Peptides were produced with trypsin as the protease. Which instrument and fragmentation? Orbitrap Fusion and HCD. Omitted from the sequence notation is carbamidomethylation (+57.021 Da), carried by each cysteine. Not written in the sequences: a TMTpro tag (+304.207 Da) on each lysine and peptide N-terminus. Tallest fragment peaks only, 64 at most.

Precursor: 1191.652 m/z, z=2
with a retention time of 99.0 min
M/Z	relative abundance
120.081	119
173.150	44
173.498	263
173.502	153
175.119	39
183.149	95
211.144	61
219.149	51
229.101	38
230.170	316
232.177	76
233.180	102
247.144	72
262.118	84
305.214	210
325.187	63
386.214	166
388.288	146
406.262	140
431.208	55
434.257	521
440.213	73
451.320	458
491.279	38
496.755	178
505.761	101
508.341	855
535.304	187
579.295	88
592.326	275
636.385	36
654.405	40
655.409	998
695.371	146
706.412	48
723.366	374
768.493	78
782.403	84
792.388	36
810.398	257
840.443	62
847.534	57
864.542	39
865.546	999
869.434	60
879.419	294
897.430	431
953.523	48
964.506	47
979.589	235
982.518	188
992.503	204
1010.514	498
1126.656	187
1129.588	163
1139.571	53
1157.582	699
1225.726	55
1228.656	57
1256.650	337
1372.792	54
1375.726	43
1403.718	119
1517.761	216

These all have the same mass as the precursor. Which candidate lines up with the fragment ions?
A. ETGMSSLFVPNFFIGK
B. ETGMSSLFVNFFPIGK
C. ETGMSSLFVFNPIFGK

Best fit: C
b and y ions matched: 15 for A, 16 for B and 20 for C.

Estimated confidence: 99%
Peak identities: y(5) = 865.546, y(3) = 655.409, y(2) = 508.341, b(8) = 1157.582, b(1) = 434.257, b(7) = 1010.514, y(1) = 451.320, b(6) = 897.430, b(4) = 723.366, b(9) = 1256.650, b(6)-H2O = 879.419, b(3) = 592.326, b(5) = 810.398, y(6) = 979.589, b(11) = 1517.761, whole tag = 305.214, b(7)-H2O = 992.503, a(7) = 982.518, b(2) = 535.304, y(7) = 1126.656, a(8) = 1129.588, a(4) = 695.371, a(1) = 406.262, b(10) = 1403.718, F immonium = 120.081, internal PI-CO = 183.149, a(5) = 782.403, internal FN = 262.118, y(4) = 768.493, internal FV = 247.144, internal NPI = 325.187, internal PI = 211.144, a(6) = 869.434, a(9) = 1228.656, y(8) = 1225.726, y(9) = 1372.792, b(8)-H2O = 1139.571, internal FV-CO = 219.149, a(10) = 1375.726, b(5)-H2O = 792.388